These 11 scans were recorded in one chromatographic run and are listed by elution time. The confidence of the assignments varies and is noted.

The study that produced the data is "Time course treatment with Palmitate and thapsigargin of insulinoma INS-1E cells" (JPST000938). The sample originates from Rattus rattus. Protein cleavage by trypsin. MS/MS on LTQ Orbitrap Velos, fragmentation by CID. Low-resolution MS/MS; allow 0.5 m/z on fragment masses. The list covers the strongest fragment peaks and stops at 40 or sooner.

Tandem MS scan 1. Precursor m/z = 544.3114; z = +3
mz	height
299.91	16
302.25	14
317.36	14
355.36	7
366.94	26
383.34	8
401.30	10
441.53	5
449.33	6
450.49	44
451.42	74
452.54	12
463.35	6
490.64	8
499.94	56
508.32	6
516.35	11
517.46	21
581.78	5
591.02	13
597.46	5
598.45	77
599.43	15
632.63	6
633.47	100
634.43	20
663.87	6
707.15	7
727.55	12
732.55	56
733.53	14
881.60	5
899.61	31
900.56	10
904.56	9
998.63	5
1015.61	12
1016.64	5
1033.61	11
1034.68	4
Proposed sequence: [+304.2054]-GTAVVN[+0.9840]GEFK[+304.2054] - 95%
Monoisotopic mass: 1629.9187 Da | Mass error: -3.9 ppm | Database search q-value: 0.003 | Neutral mass: 1629.912 Da | Order not fixed by the main ion series: G1-T2, A3-V4, N6-G7
Peak identities:
299.91  y2^2
317.36  b4^2
366.94  b5^2
441.53  y5-18^2
450.49  y5^2
451.42  y1
452.54  y1 isotope
463.35  b2
499.94  y6^2
508.32  b8-18^2
516.35  b3-18
517.46  b8^2
591.02  b9^2
598.45  y2
599.43  y2 isotope
633.47  b4
634.43  b4 isotope
727.55  y3
732.55  b5
733.53  b5 isotope
881.60  y5-18
899.61  y5
900.56  y5 isotope
904.56  b7
998.63  y6
1015.61  b8-18
1033.61  b8
1034.68  b8 isotope

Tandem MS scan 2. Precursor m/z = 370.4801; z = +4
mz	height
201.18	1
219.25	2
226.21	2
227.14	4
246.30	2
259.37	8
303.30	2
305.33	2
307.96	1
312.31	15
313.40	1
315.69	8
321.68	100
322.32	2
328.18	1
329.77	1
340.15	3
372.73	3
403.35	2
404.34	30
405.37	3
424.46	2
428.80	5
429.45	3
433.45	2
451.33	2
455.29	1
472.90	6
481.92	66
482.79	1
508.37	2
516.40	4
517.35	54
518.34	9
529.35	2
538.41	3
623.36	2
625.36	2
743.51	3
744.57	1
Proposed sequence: [+304.2054]-VIPELN[+0.9840]GK[+304.2054] - 99%
Monoisotopic mass: 1477.8966 Da | Mass error: -3.5 ppm | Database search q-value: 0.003 | Neutral mass: 1477.891 Da | Order not fixed by the main ion series: P3-E4, N6-G7
Peak identities:
226.21  y1^2
259.37  b2^2
312.31  y3^2
404.34  b1
405.37  b1 isotope
428.80  b5^2
472.90  y6-18^2
481.92  y6^2
517.35  b2
518.34  b2 isotope
538.41  y7^2
623.36  y3
743.51  b4
744.57  b4 isotope

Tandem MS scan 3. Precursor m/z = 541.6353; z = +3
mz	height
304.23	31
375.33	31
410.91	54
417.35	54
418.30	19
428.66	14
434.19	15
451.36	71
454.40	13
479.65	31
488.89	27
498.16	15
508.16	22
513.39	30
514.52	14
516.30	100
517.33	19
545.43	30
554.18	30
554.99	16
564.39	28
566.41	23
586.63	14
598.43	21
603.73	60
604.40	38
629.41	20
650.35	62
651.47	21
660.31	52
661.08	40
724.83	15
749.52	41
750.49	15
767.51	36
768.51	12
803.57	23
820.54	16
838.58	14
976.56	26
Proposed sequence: [+304.2054]-ESEVASSLVLER - 99%
Monoisotopic mass: 1621.8830 Da | Mass error: +0.7 ppm | Neutral mass: 1621.884 Da | Order not fixed by the main ion series: S2-E3
Peak identities:
304.23  y2
417.35  y3
418.30  y3 isotope
434.19  b1
454.40  b6^2
488.89  b7-18^2
498.16  b7^2
516.30  y4
517.33  y4 isotope
545.43  b8-18^2
554.18  b8^2
586.63  y11-18^2
603.73  b9^2
629.41  y5
650.35  b3
651.47  b3 isotope
660.31  b10^2
724.83  b11^2
749.52  b4
750.49  b4 isotope
803.57  y7
820.54  b5
976.56  b7-18

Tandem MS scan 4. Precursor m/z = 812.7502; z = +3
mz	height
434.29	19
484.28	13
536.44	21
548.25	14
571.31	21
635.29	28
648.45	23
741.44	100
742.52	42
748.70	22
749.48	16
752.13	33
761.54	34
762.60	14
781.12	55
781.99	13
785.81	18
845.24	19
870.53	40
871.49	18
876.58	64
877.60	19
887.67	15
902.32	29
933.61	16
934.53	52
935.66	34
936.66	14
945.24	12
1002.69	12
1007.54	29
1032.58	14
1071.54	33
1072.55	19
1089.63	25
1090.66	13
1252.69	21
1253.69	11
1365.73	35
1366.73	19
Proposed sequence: [+304.2054]-ETLLN[+0.9840]GVGYLHEGLSPM[+15.9949]ER - 80%; or [+304.2054]-ETLLN[+0.9840]GVGYLHEGLSP[+15.9949]MER - 15%
Positional isomers that this scan does not fully resolve.
Neutral mass: 2435.229 Da
Peak identities for the leading candidate:
434.29  b1
536.44  y9^2
548.25  y4
635.29  y5
648.45  b3
752.13  b11^2
761.54  b4
762.60  b4 isotope
781.12  y14^2
845.24  b13^2
876.58  b5
877.60  b5 isotope
933.61  b6
934.53  y8
935.66  y8 isotope
945.24  b15^2
1032.58  b7
1071.54  y9
1072.55  y9 isotope
1089.63  b8
1090.66  b8 isotope
1252.69  b9
1253.69  b9 isotope
1365.73  b10
1366.73  b10 isotope

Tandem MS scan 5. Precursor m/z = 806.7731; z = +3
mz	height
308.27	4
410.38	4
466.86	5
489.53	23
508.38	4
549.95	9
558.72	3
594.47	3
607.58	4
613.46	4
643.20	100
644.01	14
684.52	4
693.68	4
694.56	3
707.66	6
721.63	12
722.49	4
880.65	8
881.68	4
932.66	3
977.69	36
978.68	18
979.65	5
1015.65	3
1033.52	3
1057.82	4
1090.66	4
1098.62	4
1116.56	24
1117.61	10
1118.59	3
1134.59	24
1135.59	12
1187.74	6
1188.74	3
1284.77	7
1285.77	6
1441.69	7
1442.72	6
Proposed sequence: [+304.2054]-N[+0.9840]HM[+15.9949]DITTPPLPPVAPEVLR - 80%; or [+304.2054]-N[+0.9840]H[+15.9949]MDITTPPLPPVAPEVLR - 15%
Positional isomers that this scan does not fully resolve.
Neutral mass: 2417.297 Da
Peak identities for the leading candidate:
410.38  b4^2
466.86  b5^2
489.53  y9^2
594.47  y11^2
613.46  y5
643.20  y12^2
684.52  y6
693.68  y13^2
721.63  b10^2
880.65  y8
881.68  y8 isotope
932.66  b5
977.69  y9
978.68  y9 isotope
1033.52  b6
1090.66  y10
1116.56  b7-18
1134.59  b7
1135.59  b7 isotope
1187.74  y11
1188.74  y11 isotope
1284.77  y12
1285.77  y12 isotope
1441.69  b10
1442.72  b10 isotope

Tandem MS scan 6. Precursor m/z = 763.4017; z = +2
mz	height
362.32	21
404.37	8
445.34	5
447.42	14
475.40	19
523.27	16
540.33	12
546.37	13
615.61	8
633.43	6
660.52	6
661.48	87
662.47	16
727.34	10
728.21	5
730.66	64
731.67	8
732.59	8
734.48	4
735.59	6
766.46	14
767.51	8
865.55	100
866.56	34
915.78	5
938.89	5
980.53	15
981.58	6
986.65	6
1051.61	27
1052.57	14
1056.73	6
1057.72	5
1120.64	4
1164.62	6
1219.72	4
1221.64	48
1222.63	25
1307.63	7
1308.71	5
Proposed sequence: [+304.2054]-GIADVPEW[+31.9898]FR - 85%
Monoisotopic mass: 1524.7879 Da | Mass error: +0.6 ppm | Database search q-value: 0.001 | Neutral mass: 1524.789 Da | Order not fixed by the main ion series: P6-E7, W8-R10
Peak identities:
362.32  b1
447.42  a2
475.40  b2
523.27  y3-17
540.33  y3
546.37  b3
633.43  a4
661.48  b4
662.47  b4 isotope
732.59  a5
766.46  y5
767.51  y5 isotope
865.55  y6
866.56  y6 isotope
980.53  y7
981.58  y7 isotope
986.65  b7
1051.61  y8
1052.57  y8 isotope
1164.62  y9

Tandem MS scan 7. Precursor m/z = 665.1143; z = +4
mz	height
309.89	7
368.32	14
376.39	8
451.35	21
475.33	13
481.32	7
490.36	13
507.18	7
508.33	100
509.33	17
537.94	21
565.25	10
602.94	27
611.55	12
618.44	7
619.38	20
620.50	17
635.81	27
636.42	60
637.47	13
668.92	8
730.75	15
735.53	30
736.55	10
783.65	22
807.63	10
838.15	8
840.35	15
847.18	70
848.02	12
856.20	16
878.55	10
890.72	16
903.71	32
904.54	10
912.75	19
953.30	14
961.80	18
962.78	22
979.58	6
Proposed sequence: [+304.2054]-AVGW[+31.9898]GATIM[+15.9949]VDAADLVVQGK[+304.2054] - 85%
Monoisotopic mass: 2656.4356 Da | Mass error: -2.8 ppm | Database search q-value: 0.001 | Neutral mass: 2656.428 Da | Order not fixed by the main ion series: G3-A6, M9-D11, A12-D14
Peak identities:
368.32  y4^2
376.39  b1
451.35  y1
475.33  b2
490.36  y2-18 or b7^2
508.33  y2
509.33  y2 isotope
602.94  y9^2
618.44  y3-18
619.38  y3-17
636.42  y3
637.47  y3 isotope
735.53  y4
736.55  y4 isotope
783.65  y12^2
847.18  b14-18^2
856.20  b14^2
878.55  b6
890.72  y14^2
903.71  b15-18^2
912.75  b15^2
979.58  b7

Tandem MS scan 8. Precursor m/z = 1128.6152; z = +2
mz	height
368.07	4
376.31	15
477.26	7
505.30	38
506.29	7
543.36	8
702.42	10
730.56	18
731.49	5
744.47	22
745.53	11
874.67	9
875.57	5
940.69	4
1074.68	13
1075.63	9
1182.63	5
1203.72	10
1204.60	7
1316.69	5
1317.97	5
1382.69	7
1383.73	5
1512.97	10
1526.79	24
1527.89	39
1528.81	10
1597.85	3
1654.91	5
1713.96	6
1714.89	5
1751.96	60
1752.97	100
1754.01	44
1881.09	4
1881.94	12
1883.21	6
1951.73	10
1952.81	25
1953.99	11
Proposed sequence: [+304.2054]-AEPGAPLLEAELW[+31.9898]PSLAR - 75%
Neutral mass: 2255.216 Da
Peak identities:
376.31  b1
477.26  a2
505.30  b2
506.29  b2 isotope
543.36  y5
702.42  a5
730.56  b5
731.49  b5 isotope
744.47  y6-17
745.53  y6-17 isotope
874.67  y7
875.57  y7 isotope
940.69  b7
1074.68  y9
1075.63  y9 isotope
1182.63  b9
1203.72  y10
1204.60  y10 isotope
1316.69  y11
1382.69  b11
1383.73  b11 isotope
1526.79  y13
1597.85  y14
1654.91  y15
1713.96  b13
1714.89  b13 isotope
1751.96  y16
1881.09  y17

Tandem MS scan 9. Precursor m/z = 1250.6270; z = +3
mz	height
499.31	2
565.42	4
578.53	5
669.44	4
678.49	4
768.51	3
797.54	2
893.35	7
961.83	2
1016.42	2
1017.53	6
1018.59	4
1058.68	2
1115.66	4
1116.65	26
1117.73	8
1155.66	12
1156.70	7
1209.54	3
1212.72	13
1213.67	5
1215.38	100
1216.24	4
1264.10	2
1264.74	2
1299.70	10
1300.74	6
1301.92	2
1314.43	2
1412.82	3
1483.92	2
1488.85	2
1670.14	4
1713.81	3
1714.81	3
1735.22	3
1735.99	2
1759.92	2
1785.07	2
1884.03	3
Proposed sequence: [+304.2054]-SYIEGYVPSQADVAVFEAISGPPPADLC[+57.0215]H[+15.9949]ALR - 10%; or [+304.2054]-SYIEGYVPSQADVAVFEAISGP[+15.9949]PPADLC[+57.0215]HALR - 10%; or [+304.2054]-SYIEGYVPSQADVAVFEAISGPP[+15.9949]PADLC[+57.0215]HALR - 10%; or [+304.2054]-SYIEGYVPSQADVAVFEAISGPPP[+15.9949]ADLC[+57.0215]HALR - 10%
Positional isomers that this scan does not fully resolve.
Neutral mass: 3748.859 Da
Peak identities for the leading candidate:
768.51  y6-17
797.54  b4
1017.53  b6
1018.59  b6 isotope
1116.65  b7
1117.73  b7 isotope
1300.74  b9
1301.92  b9 isotope
1713.81  b13
1714.81  b13 isotope
1785.07  b14
1884.03  b15

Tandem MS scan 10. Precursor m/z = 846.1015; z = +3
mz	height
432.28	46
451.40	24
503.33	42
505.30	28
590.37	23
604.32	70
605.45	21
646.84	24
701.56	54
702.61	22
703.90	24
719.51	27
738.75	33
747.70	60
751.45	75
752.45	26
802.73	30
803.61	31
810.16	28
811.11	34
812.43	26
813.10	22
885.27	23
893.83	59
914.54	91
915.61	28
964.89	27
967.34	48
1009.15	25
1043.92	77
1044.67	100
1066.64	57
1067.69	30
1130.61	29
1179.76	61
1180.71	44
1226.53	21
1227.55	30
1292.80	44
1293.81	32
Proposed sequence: [+304.2054]-TVTIW[+31.9898]EIINSEYFTAEQR - 85%
Monoisotopic mass: 2535.2800 Da | Mass error: +1.1 ppm | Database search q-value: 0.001 | Neutral mass: 2535.283 Da | Order not fixed by the main ion series: T1-V2, T3-I4, W5-E6, E16-R18
Peak identities:
432.28  y3
503.33  y4
505.30  b2
590.37  b7^2
604.32  y5
605.45  y5 isotope
701.56  b4-18
702.61  b4-18 isotope
703.90  b9^2
719.51  b4
747.70  b10^2
751.45  y6
752.45  y6 isotope
893.83  b12^2
914.54  y7
915.61  y7 isotope
967.34  b13^2
1066.64  b6
1067.69  b6 isotope
1130.61  y9
1179.76  b7
1180.71  b7 isotope
1292.80  b8
1293.81  b8 isotope

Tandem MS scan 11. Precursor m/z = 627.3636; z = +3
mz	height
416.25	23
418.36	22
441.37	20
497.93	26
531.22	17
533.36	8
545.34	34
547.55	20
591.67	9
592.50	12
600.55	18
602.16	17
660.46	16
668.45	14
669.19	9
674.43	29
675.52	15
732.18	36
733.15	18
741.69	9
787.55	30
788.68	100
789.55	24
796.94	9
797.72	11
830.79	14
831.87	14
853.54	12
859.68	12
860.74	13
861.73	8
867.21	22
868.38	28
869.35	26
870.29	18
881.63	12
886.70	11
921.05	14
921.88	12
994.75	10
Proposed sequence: unknown
Neutral mass: 1879.069 Da